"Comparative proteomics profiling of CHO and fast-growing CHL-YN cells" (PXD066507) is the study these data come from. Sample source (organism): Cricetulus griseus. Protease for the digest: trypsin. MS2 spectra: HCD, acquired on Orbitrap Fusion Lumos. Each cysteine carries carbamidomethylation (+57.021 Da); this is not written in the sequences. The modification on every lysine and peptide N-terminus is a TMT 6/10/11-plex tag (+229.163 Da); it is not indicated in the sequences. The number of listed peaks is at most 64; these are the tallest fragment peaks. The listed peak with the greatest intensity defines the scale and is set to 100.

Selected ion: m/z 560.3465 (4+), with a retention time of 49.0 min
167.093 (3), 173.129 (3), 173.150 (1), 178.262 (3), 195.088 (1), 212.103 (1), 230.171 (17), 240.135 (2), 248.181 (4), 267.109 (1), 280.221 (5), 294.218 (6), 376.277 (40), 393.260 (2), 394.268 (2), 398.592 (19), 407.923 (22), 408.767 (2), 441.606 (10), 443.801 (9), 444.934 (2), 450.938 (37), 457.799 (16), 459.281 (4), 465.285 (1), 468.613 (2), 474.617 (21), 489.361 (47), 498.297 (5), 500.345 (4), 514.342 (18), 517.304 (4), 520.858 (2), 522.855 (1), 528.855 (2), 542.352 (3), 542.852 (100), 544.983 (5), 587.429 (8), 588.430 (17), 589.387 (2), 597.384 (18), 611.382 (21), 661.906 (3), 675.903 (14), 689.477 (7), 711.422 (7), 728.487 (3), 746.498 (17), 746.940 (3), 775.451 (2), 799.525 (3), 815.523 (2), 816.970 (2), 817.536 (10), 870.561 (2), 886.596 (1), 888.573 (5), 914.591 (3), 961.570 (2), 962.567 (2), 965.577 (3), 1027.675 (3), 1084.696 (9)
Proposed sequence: KPMVLGHEAAGTVIK - 0.99
Modifications: only the fixed ones
Chemical formula: C93[13C]12H179N22[15N]3O25S
Calculated monoisotopic mass: 2237.3538 Da
Explained intensity: 80%
Ions assigned: int. GH-28 = 167.093; int. GH = 195.088; whole tag = 230.171; int. HE = 267.109; b1^2 = 294.218; y1 = 376.277; b7^3 = 407.923; b8^3 = 450.938; b4^2 = 457.799; b9^3 = 474.617; y2 = 489.361; b10^3 = 498.297; b5^2 = 514.342; b11^3 = 517.304; b6^2 = 542.852; b1 = 587.429; y3 = 588.430; b7^2 = 611.382; b8^2 = 675.903; y4 = 689.477; b9^2 = 711.422; y5-18 = 728.487; y5 = 746.498; b10^2 = 746.940; b11^2 = 775.451; y6-18 = 799.525; b3 = 815.523; b12-18^2 = 816.970; y6 = 817.536; y7-18 = 870.561; a4 = 886.596; y7 = 888.573; b4 = 914.591; b5 = 1027.675; b6 = 1084.696